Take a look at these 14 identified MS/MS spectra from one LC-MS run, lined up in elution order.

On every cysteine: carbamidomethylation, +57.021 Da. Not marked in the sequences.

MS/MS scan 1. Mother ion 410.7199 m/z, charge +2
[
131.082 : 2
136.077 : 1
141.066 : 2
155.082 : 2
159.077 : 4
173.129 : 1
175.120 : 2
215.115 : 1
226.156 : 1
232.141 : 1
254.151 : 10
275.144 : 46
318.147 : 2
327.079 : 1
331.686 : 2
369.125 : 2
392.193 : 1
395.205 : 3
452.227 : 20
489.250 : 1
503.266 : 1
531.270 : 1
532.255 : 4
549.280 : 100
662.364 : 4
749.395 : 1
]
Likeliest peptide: ASLPGYGR - very strong, 99%
Mods: none; Precursor neutral mass: 819.425 Da
Explained peaks:
y1	175.12
y2	232.14
y3	395.21
y4	452.23
y5	549.28
y5^2	275.14
y6	662.36
y6^2	331.69
y7	749.40
b2	159.08
y2-NH3	215.12
y5-NH3	532.26
b2-H2O	141.07
b3-H2O	254.15
a2	131.08
int(PG)	155.08
int(PGY)	318.15
Imm-Y	136.08

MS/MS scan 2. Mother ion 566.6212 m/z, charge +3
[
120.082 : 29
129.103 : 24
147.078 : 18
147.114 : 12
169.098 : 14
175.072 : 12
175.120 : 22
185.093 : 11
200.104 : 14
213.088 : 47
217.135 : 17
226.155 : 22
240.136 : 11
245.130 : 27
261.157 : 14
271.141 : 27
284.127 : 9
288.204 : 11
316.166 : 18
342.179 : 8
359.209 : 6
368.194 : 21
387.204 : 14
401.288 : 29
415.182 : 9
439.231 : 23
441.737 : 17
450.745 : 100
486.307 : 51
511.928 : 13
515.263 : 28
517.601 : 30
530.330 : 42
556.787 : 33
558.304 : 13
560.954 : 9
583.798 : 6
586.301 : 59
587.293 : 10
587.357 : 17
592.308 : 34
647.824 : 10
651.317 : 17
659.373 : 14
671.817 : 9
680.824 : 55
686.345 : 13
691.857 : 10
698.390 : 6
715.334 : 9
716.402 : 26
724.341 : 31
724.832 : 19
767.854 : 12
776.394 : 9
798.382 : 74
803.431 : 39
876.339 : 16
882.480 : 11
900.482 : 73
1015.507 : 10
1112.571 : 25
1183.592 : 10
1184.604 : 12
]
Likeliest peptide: FPAAQAPDPSETPKIE - very strong, 99%
Mods: none; Precursor neutral mass: 1696.842 Da
Explained peaks:
y7	803.43
y8	900.48
y8^2	450.75
y9	1015.51
y10	1112.57
y10^2	556.79
y11	1183.59
y11^2	592.31
y13^2	691.86
y15^3	517.60
b2	245.13
b3	316.17
b4	387.20
b5	515.26
b6	586.30
b8	798.38
y6-H2O	698.39
y8-H2O	882.48
y8-H2O^2	441.74
y12-NH3^2	647.82
a2	217.14
a4	359.21
a6	558.30
precursor-NH3^3	560.95
int(PAA)	240.14
int(AAQ)	271.14
int(APD)	284.13
int(AAQA)	342.18
int(PAAQ)	368.19
int(PSET)	415.18
int(PAAQA)	439.23
Imm-F	120.08
y11 M+1	1184.60

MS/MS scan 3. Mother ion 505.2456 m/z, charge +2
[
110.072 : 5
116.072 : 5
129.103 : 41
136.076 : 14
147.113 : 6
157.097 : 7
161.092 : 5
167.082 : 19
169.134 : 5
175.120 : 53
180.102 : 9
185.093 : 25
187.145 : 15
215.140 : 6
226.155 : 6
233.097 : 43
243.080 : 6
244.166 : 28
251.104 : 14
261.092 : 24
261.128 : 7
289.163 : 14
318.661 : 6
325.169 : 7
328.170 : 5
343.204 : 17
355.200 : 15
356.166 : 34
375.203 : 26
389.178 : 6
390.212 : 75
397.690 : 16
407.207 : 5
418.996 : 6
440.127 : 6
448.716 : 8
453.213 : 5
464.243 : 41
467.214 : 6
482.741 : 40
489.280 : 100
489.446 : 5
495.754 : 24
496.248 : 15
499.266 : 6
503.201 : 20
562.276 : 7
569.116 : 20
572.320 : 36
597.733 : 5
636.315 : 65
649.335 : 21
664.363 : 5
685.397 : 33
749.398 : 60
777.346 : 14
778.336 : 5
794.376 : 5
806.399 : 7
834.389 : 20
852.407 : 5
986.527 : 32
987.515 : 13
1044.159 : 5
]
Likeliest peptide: EMLM[Oxidation]VTNR - very strong, 99%
Mods: oxidation on M4; Precursor neutral mass: 1008.477 Da
Explained peaks:
y1	175.12
y2	289.16
y3	390.21
y4	489.28
y5	636.32
y5^2	318.66
y6	749.40
y6^2	375.20
b2	261.09
y5-CH4SO	572.32
y6-CH4SO	685.40
y6-CH4SO^2	343.20
b2-H2O	243.08
b3-H2O	356.17
b4-H2O	503.20
a2	233.10
int(LM[Oxidation])	261.13

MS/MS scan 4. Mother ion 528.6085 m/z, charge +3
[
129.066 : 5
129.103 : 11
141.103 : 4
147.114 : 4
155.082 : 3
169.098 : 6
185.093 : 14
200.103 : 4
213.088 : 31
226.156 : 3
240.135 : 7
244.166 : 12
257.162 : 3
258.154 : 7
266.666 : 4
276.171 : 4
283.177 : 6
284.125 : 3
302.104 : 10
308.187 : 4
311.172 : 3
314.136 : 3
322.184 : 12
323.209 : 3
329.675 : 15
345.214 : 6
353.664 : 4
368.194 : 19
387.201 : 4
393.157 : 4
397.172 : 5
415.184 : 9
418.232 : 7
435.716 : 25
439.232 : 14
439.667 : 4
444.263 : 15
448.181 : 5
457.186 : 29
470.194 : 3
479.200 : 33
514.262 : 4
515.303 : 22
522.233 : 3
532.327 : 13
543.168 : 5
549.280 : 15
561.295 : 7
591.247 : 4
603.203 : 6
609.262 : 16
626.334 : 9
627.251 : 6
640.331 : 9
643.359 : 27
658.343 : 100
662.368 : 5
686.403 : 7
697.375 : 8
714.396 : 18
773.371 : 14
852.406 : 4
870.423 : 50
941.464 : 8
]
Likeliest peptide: KFPAAQAPDPSETPK - very strong, 99%
Mods: none; Precursor neutral mass: 1582.804 Da
Explained peaks:
y1	147.11
y2	244.17
y3	345.21
y5	561.30
y6	658.34
y6^2	329.68
y7	773.37
y8	870.42
y8^2	435.72
y9	941.46
b2	276.17
b4	444.26
b5	515.30
b5^2	258.15
b6	643.36
b6^2	322.18
b7	714.40
y1-H2O	129.10
y2-H2O	226.16
y6-H2O	640.33
y8-H2O	852.41
b6-NH3	626.33
b7-NH3	697.38
a7	686.40
int(PA-CO)	141.10
int(PA)	169.10
int(PS)	185.09
int(AQ)	200.10
int(PD)	213.09
int(PAA)	240.14
int(APD)	284.13
int(PSE)	314.14
int(PAAQ)	368.19
int(FPAA)	387.20
int(PDPS)	397.17
int(PSET)	415.18
int(PAAQA)	439.23

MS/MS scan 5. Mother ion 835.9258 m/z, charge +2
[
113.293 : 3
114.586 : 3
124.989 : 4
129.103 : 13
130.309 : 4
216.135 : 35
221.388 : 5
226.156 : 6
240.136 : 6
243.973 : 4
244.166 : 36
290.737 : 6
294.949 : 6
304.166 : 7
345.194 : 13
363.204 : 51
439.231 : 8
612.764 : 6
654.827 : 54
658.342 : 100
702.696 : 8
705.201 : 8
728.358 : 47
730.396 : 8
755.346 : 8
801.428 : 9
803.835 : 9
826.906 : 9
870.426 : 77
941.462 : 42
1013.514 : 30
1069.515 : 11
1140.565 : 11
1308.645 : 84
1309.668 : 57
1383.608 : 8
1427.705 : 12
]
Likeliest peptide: SKFPAAQAPDPSETPK - very strong, 99%
Mods: none; Precursor neutral mass: 1669.837 Da
Explained peaks:
y2	244.17
y6	658.34
y8	870.43
y9	941.46
y10	1069.52
y11	1140.57
y13	1308.65
y13^2	654.83
y14^2	728.36
b2	216.14
b3	363.20
b7	730.40
b8	801.43
b10	1013.51
y1-H2O	129.10
y2-H2O	226.16
b3-H2O	345.19
int(PAA)	240.14
int(PAAQA)	439.23

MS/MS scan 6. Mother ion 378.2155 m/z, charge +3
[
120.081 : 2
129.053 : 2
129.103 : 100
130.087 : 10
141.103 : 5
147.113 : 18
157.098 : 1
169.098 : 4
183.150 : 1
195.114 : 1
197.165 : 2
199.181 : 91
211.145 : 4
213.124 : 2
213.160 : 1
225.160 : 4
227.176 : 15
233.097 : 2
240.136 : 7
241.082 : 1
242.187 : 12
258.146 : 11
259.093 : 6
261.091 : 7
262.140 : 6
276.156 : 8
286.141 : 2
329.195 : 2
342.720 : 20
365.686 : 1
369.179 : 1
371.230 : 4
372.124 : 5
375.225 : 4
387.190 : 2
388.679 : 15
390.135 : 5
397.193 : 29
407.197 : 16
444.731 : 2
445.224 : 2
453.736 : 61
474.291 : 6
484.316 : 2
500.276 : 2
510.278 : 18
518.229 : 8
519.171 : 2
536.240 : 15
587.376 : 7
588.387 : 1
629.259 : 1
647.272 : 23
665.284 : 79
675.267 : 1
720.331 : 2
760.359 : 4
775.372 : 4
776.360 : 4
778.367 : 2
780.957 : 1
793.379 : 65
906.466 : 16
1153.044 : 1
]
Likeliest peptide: LILKEEMEK - very strong, 99%
Mods: none; Precursor neutral mass: 1131.625 Da
Explained peaks:
y1	147.11
y2	276.16
y3	407.20
y4	536.24
y5	665.28
y6	793.38
y6^2	397.19
y7	906.47
y7^2	453.74
y8^2	510.28
b2	227.18
y1-H2O	129.10
y1-NH3	130.09
y2-H2O	258.15
y4-H2O	518.23
y5-H2O	647.27
y6-H2O	775.37
y6-NH3	776.36
y6-NH3^2	388.68
y7-H2O^2	444.73
y7-NH3^2	445.22
a2	199.18
int(EM-CO)	233.10
int(EE-H2O)	241.08
int(LK)	242.19
int(EE)	259.09
int(EM)	261.09
int(KEE-H2O)	369.18
int(LKE)	371.23
int(EEM-H2O)	372.12
int(KEE)	387.19
int(EEM)	390.14
int(ILKE)	484.32
int(LKEE)	500.28

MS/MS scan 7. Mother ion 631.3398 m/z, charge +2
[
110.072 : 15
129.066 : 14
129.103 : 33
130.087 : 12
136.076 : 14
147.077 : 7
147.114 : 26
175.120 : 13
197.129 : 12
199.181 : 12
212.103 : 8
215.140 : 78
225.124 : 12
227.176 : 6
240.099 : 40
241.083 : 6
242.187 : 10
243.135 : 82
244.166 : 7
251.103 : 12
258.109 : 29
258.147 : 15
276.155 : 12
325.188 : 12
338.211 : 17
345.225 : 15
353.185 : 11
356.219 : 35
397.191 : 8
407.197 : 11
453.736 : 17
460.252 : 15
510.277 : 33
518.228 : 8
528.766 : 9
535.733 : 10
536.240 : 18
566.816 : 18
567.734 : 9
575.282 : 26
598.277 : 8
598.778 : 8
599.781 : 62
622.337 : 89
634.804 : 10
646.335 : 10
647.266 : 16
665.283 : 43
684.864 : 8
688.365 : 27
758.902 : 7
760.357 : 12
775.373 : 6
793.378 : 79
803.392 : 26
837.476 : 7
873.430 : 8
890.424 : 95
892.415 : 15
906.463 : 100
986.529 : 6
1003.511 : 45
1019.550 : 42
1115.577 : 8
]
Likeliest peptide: Q[Deamidated]LILKEEMEK - very strong, 99%
Mods: deamidation on Q1; Precursor neutral mass: 1260.665 Da
Explained peaks:
y1	147.11
y2	276.16
y3	407.20
y4	536.24
y5	665.28
y6	793.38
y6^2	397.19
y7	906.46
y7^2	453.74
y8	1019.55
y8^2	510.28
y9^2	566.82
b2	243.14
b3	356.22
b8	986.53
b9	1115.58
y1-H2O	129.10
y1-NH3	130.09
y2-H2O	258.15
y4-H2O	518.23
y6-H2O	775.37
b2-H2O	225.12
b3-H2O	338.21
b7-H2O	837.48
a2	215.14
precursor-H2O^2	622.34
int(LI-CO)	199.18
int(LI)	227.18
int(LK)	242.19

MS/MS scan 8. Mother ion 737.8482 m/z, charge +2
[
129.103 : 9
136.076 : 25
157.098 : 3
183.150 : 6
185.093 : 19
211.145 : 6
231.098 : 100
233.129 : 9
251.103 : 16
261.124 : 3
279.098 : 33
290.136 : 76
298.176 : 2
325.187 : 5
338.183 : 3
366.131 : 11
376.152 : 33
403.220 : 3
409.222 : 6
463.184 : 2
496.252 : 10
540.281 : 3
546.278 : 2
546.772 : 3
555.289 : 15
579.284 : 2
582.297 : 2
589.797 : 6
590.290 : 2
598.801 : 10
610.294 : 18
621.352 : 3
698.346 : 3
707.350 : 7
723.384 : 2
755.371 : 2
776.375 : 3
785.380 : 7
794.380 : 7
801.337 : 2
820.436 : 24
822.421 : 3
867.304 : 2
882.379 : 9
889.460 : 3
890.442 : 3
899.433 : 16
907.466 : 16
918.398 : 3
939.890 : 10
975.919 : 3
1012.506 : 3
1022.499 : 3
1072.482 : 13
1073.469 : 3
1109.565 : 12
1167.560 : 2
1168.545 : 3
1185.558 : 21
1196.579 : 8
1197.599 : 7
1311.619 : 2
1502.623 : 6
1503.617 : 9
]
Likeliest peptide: YDSPINSASHIPSS - very strong, 99%
Mods: none; Precursor neutral mass: 1473.682 Da
Explained peaks:
y3	290.14
y4	403.22
y5	540.28
y7	698.35
y8	785.38
y9	899.43
y10	1012.51
y11	1109.57
y11^2	555.29
y12	1196.58
y12^2	598.80
y13	1311.62
b2	279.10
b3	366.13
b4	463.18
b10	1072.48
b11	1185.56
y11-H2O^2	546.28
y11-NH3^2	546.77
y12-H2O^2	589.80
y12-NH3^2	590.29
b9-NH3	918.40
b11-H2O	1167.56
b11-NH3	1168.55
a2	251.10
int(SP-CO)	157.10
int(PI-CO)	183.15
int(SP)	185.09
int(PI)	211.15
int(SPI)	298.18
int(PIN)	325.19
int(SHI)	338.18
int(ASHI)	409.22
Imm-Y	136.08

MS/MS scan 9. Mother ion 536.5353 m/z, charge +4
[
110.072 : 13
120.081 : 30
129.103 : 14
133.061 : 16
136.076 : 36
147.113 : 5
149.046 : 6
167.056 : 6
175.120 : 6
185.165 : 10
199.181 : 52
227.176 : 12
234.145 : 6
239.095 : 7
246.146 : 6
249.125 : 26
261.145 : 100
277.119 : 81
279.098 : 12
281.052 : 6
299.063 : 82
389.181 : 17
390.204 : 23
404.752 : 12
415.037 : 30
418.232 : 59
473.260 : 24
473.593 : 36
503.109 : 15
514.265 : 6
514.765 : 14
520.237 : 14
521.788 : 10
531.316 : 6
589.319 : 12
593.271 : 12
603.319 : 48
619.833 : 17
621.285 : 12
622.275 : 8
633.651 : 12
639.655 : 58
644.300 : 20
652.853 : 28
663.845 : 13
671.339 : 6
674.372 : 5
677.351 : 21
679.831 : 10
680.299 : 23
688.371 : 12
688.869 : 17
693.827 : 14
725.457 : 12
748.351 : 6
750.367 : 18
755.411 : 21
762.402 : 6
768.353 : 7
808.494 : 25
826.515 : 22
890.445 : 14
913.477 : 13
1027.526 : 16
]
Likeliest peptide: LLASRYDSPINSASHIPSSK - strong, 90%
Mods: none; Precursor neutral mass: 2142.112 Da
Explained peaks:
y1	147.11
y2	234.15
y4	418.23
y5	531.32
y7	755.41
y9	913.48
y10	1027.53
y10^2	514.27
y18^3	639.66
y19^3	677.35
b2	227.18
y1-H2O	129.10
a2	199.18
Imm-H	110.07
Imm-Y	136.08

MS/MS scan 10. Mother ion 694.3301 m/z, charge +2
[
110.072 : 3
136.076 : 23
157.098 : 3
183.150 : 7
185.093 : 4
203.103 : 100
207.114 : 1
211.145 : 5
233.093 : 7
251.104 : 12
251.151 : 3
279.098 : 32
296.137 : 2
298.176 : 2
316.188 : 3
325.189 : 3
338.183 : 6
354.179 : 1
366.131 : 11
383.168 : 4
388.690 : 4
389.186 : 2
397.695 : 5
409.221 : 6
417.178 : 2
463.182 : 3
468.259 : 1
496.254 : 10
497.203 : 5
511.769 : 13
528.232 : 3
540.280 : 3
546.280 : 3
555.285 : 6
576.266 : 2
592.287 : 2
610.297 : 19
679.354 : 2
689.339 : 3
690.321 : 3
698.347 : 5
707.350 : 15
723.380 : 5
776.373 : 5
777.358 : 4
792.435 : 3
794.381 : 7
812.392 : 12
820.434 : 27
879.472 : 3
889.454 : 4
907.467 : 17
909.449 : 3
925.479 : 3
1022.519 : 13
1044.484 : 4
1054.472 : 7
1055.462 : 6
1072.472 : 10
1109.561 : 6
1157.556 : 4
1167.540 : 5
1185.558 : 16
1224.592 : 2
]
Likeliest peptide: YDSPINSASHIPS - very strong, 99%
Mods: none; Precursor neutral mass: 1386.646 Da
Explained peaks:
y2	203.10
y3	316.19
y5	540.28
y7	698.35
y8	812.39
y9	925.48
y10^2	511.77
y11	1109.56
y11^2	555.29
y12	1224.59
b2	279.10
b3	366.13
b4	463.18
b5	576.27
b10	1072.47
b11	1185.56
y2-H2O	185.09
y3-H2O	298.18
y8-H2O	794.38
y8-H2O^2	397.70
y9-H2O	907.47
y11-H2O^2	546.28
b10-H2O	1054.47
b10-NH3^2	528.23
b11-H2O	1167.54
a2	251.10
a10	1044.48
a11	1157.56
int(PI-CO)	183.15
int(PI)	211.15
int(HI)	251.15
int(ASH)	296.14
int(PIN)	325.19
int(SHI)	338.18
int(SASH)	383.17
int(ASHI)	409.22
Imm-H	110.07
Imm-Y	136.08

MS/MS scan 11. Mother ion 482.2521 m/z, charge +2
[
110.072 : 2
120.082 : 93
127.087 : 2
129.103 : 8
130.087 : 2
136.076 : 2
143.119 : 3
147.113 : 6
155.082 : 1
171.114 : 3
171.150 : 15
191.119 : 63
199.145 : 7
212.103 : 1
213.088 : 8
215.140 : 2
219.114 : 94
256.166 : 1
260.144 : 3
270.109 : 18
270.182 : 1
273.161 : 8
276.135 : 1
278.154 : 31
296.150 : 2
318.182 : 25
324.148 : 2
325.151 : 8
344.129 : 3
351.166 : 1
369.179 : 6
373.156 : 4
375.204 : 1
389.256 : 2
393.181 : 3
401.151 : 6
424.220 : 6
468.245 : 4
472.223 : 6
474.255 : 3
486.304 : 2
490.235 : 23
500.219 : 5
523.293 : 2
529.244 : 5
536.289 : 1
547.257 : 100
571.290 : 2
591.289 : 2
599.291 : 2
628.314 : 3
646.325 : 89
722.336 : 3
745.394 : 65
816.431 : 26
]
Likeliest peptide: FAVVGPDMK - very strong, 99%
Mods: none; Precursor neutral mass: 962.490 Da
Explained peaks:
y1	147.11
y2	278.15
y3	393.18
y4	490.24
y5	547.26
y6	646.33
y7	745.39
y8	816.43
b2	219.11
b3	318.18
y1-H2O	129.10
y1-NH3	130.09
y2-H2O	260.14
y4-H2O	472.22
y5-H2O	529.24
y6-H2O	628.31
a2	191.12
int(GP-CO)	127.09
int(AV-CO)	143.12
int(GP)	155.08
int(AV)	171.11
int(VV-CO)	171.15
int(VV)	199.15
int(PD)	213.09
int(VVG)	256.17
int(GPD)	270.11
int(AVV)	270.18
int(PDM)	344.13
int(VGPD)	369.18
int(GPDM)	401.15
Imm-F	120.08

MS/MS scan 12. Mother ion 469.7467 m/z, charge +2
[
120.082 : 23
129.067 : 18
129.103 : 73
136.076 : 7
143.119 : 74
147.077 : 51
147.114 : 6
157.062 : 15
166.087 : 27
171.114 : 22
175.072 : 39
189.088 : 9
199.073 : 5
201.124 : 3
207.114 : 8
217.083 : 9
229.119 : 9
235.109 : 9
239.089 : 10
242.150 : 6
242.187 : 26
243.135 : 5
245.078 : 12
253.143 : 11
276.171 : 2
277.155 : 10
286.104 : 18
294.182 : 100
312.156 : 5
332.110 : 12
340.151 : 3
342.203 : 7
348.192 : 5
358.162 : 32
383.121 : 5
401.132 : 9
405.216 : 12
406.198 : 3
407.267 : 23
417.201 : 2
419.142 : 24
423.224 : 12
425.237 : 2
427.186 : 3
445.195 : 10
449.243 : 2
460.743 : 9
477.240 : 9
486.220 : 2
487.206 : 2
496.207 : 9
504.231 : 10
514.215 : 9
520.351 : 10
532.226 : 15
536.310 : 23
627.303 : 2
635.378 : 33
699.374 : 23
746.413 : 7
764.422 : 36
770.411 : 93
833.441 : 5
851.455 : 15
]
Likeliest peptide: SSEDIIKF - very strong, 99%
Mods: none; Precursor neutral mass: 937.479 Da
Explained peaks:
y1	166.09
y2	294.18
y3	407.27
y4	520.35
y5	635.38
y6	764.42
y7	851.46
b2	175.07
b4	419.14
b5	532.23
y2-H2O	276.17
y2-NH3	277.16
y6-H2O	746.41
y7-H2O	833.44
b2-H2O	157.06
b3-H2O	286.10
b4-H2O	401.13
b5-H2O	514.22
b6-H2O	627.30
a2	147.08
a5	504.23
precursor-H2O^2	460.74
int(SE-CO)	189.09
int(SE-H2O)	199.07
int(DI-CO)	201.12
int(SE)	217.08
int(DI)	229.12
int(IK)	242.19
int(ED)	245.08
int(SED)	332.11
int(EDI-H2O)	340.15
int(DII)	342.20
int(EDI)	358.16
int(SEDI)	445.20
Imm-F	120.08

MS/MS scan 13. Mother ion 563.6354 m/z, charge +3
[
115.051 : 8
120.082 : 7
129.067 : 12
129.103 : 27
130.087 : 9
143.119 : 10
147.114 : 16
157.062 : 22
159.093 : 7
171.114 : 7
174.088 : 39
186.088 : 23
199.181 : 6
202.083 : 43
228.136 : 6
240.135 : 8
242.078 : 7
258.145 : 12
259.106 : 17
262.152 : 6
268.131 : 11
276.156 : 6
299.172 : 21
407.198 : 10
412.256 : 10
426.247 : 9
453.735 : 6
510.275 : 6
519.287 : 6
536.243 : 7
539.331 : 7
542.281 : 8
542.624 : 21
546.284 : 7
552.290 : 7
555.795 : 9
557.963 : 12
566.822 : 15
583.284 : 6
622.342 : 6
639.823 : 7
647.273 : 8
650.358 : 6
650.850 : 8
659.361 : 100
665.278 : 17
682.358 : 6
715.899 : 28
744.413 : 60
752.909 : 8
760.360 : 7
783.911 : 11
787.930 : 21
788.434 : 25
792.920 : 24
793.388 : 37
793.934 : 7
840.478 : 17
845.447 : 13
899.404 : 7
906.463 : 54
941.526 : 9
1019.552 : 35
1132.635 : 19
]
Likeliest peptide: NSGLGQLILKEEMEK - very strong, 99%
Mods: none; Precursor neutral mass: 1687.884 Da
Explained peaks:
y1	147.11
y2	276.16
y3	407.20
y4	536.24
y5	665.28
y6	793.39
y7	906.46
y7^2	453.74
y8	1019.55
y8^2	510.28
y9	1132.64
y9^2	566.82
y11^2	659.36
y12^2	715.90
y13^2	744.41
y14^2	787.93
b2	202.08
b3	259.11
y1-H2O	129.10
y1-NH3	130.09
y2-H2O	258.15
y5-H2O	647.27
y10-NH3^2	622.34
y11-H2O^2	650.36
y11-NH3^2	650.85
b3-NH3	242.08
a2	174.09
precursor-NH3^3	557.96
int(GL-CO)	143.12
int(GL)	171.11
int(GQ)	186.09
int(GLG)	228.14
int(LGQ)	299.17
int(LGQL)	412.26
y14^2 M+1	788.43

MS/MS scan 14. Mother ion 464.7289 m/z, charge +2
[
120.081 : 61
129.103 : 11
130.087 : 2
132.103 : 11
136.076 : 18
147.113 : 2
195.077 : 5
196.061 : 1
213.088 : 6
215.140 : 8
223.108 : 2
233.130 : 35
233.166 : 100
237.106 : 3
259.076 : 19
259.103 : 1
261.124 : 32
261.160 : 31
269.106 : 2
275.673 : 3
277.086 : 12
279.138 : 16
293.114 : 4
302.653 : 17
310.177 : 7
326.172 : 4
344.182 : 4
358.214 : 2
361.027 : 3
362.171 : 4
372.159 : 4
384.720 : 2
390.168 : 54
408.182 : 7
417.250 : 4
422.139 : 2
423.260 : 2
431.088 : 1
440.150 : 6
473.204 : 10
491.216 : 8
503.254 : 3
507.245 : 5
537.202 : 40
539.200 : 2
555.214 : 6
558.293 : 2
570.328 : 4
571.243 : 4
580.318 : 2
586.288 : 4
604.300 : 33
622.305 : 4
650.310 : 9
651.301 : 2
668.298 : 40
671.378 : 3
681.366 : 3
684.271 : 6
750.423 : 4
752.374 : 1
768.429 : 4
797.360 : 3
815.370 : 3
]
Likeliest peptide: IFPYEM[Oxidation]L - very strong, 99%
Mods: oxidation on M6; Precursor neutral mass: 927.443 Da
Explained peaks:
y1	132.10
y2	279.14
y3	408.18
y4	571.24
y5	668.30
y6	815.37
b2	261.16
b3	358.21
b5	650.31
b6	797.36
y2-CH4SO	215.14
y3-CH4SO	344.18
y3-H2O	390.17
y4-CH4SO	507.25
y5-CH4SO	604.30
a2	233.17
int(PY-CO)	233.13
int(EM[Oxidation]-H2O)	259.08
int(PY)	261.12
int(EM[Oxidation])	277.09
int(YE)	293.11
int(YEM[Oxidation]-H2O)	422.14
int(YEM[Oxidation])	440.15
int(PYEM[Oxidation])	537.20
Imm-F	120.08
Imm-Y	136.08

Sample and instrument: Sample source (organism): Homo sapiens. Acquired with HCD fragmentation.